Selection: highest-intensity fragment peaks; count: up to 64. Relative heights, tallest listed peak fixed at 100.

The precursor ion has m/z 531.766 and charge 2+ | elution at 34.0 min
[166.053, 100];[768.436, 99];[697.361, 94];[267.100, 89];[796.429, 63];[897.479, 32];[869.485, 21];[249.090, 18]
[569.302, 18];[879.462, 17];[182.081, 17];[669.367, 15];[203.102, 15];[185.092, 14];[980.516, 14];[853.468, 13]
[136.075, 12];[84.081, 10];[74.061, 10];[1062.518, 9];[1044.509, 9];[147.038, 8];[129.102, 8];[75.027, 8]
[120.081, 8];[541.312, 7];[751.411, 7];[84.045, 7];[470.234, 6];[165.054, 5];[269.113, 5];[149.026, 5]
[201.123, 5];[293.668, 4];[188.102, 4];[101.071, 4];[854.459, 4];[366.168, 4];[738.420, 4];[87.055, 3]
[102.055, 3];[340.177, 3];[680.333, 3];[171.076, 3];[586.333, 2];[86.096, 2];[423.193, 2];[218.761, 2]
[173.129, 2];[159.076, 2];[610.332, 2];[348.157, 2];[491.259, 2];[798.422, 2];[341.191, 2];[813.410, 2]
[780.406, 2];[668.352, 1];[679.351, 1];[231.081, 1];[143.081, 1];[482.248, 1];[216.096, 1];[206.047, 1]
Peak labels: y1 (166.053) | y2 (267.100) | y3 (366.168) | b2 (185.092) | b3 (341.191) | b4 (470.234) | b5 (569.302) | b6 (697.361) | b7 (796.429) | b8 (897.479) | y2-CH4SO (203.102) | y2-H2O (249.090) | y3-H2O (348.157) | b6-H2O (679.351) | b6-NH3 (680.333) | b6-H2O 2+ (340.177) | b8-H2O (879.462) | a6 (669.367) | a7 (768.436) | a8 (869.485) | prec (1062.518) | internal VT-CO (173.129) | internal VT (201.123) | internal PREVQ (610.332) | immonium T (74.061) | immonium E-H2O (84.045) | immonium Q (101.071) | immonium E (102.055)
Candidates, best first:
- SPREVQVTM(ox) (very high)
Modified residues: oxidation on M9
Theoretical neutral mass: 1061.5175 Da
Matched intensity: 78%
Cleavages seen: 7 of 8
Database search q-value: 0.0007
Taxon: Homo sapiens
Neutral mass: 1061.517 Da

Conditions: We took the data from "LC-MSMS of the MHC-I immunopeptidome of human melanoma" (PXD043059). Species of origin: Homo sapiens. Experimental condition: extract: MHC class I immunoprecipitated peptides. No digest: the peptides were measured without adding a protease. Instrument of acquisition: orbitrap.